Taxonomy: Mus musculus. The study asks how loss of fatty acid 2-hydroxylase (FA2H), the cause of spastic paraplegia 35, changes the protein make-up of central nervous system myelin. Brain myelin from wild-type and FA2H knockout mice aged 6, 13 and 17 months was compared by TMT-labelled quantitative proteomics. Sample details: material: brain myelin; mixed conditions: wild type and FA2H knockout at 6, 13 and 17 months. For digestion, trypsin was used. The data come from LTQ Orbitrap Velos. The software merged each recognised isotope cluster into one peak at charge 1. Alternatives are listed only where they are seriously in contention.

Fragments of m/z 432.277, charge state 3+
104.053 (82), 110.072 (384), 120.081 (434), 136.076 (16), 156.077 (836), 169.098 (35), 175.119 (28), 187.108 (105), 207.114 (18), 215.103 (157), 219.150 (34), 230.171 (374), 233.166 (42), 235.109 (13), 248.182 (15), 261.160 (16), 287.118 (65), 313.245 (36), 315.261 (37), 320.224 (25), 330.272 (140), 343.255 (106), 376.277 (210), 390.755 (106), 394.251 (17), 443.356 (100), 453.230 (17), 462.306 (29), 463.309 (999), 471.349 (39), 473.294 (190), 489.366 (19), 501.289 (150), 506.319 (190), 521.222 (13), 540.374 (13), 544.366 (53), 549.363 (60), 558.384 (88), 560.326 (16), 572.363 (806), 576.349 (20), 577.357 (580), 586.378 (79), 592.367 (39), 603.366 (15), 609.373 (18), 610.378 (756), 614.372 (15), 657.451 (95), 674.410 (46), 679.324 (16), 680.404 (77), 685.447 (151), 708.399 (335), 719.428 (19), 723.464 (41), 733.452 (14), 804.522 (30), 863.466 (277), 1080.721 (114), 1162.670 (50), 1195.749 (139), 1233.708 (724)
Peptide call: [TMT6plex]-LQTLFSK[TMT6plex]
Estimated confidence: 0.60
Not ruled out: VDK[TMT6plex]IFSK[TMT6plex] (confidence 0.20)
The evidence is split between these peptides.
Observed mass: 1293.809 Da
Labelled peaks, taking the likeliest candidate: y2 463.309; b3 572.363; y3 610.378; Imm-F 120.081; cleaved tag 230.171; y1 376.277; b4 685.447; b1 343.255; a4 657.451; a3 544.366; y4 723.464; y3-H2O 592.367; a1 315.261